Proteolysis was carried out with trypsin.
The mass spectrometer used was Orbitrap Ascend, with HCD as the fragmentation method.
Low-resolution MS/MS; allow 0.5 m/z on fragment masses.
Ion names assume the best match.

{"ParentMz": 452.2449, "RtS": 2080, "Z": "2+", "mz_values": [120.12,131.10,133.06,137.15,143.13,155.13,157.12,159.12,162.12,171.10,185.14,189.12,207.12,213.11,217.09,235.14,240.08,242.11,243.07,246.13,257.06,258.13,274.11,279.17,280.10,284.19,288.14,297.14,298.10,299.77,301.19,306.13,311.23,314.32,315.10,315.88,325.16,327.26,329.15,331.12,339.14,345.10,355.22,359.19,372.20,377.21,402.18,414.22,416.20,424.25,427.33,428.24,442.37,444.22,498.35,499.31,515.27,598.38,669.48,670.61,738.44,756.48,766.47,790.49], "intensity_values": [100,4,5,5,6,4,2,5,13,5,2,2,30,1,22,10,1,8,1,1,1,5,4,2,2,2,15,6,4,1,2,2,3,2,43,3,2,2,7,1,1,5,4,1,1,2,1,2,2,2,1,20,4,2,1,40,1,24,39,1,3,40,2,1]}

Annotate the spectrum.
| m/z | ion |
|---|---|
| 155.13 | y1 |
| 315.10 | y2 |
| 428.24 | y3 |
| 499.31 | y4 |
| 598.38 | y5 |
| 669.48 | y6 |
| 756.48 | y7 |
| 235.14 | b2 |
| 306.13 | b3 |
| 137.15 | y1-H2O |
| 297.14 | y2-H2O |
| 738.44 | y7-H2O |
| 217.09 | b2-H2O |
| 288.14 | b3-H2O |
| 207.12 | a2 |
| 377.21 | a4 |
| 670.61 | y6 isotope |

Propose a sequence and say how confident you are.
FSAVALC[+57.0215]K[+8.0142]
Probability correct: 99%
Could also be: none

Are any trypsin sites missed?
None present.

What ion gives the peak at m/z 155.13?
The peak at m/z 155.13 comes from y1, that is, the last residue (K), charge 1+.

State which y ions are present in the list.
y1, y2, y3, y4, y5, y6 and y7.

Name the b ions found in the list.
b2 and b3.